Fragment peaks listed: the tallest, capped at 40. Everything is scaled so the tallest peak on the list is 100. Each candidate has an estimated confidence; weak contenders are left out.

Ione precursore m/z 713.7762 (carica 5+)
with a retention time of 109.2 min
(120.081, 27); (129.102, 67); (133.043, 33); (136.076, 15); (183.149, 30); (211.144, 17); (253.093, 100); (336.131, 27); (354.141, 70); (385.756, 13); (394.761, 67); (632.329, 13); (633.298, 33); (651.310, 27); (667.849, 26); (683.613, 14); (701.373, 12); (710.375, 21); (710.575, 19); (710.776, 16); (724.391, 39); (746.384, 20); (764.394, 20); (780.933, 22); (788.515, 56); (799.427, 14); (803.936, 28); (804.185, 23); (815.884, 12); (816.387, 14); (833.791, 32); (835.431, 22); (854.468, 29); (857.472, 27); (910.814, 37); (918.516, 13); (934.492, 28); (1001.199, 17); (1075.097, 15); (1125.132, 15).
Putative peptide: DHTPLSLAC[Carbamidomethyl]AGGHVDVVKFLLAC[Carbamidomethyl]EADPFRKLK - confident
Elemental formula: C159H254N44O45S2
Error: +1.8 ppm
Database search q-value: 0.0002
Protein match: Ankyrin repeat domain-containing protein 17 isoform X1 (LOC113496677, A0A7E5VUF2)
Position in protein: 626-657
Protein's organism: Trichoplusia ni
Precursor neutral mass: 3563.845 Da
Order not shown by the fragments: D1-H2, P4-L5, G11-V14, D15-V16, C23-D26, P27-K32
Peak identities: 253.09 b(2); 354.14 b(3); 394.76 y(6)^2; 129.10 y(1)-H2O; 788.52 y(6); 724.39 y(12)^2; 910.81 y(24)^3; 633.30 b(6)-H2O; 133.04 imm C(cam); 833.79 y(22)^3; 183.15 internal PL-CO; 854.47 y(14)^2; 934.49 y(25)^3; 857.47 y(23)^3; 336.13 b(3)-H2O; 651.31 b(6); 120.08 imm F; 667.85 y(11)^2; 835.43 b(8); 780.93 y(13)^2; 710.38 parent-NH3^5; 746.38 b(7)-H2O; 764.39 b(7); 710.58 parent-NH3^5 M+1; 1001.20 y(27)^3; 211.14 internal PL; 710.78 parent-NH3^5 M+2; 1075.10 y(18)^2; 816.39 b(16)^2 M+1; 918.52 y(15)^2; 632.33 y(10)^2; 815.88 b(16)^2

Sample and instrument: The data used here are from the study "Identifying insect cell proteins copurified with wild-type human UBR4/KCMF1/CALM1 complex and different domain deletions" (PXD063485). Species sampled: Trichoplusia ni. The protease here was Asp-N. The measurements used Orbitrap Exploris 480 as the mass spectrometer and HCD for fragmentation.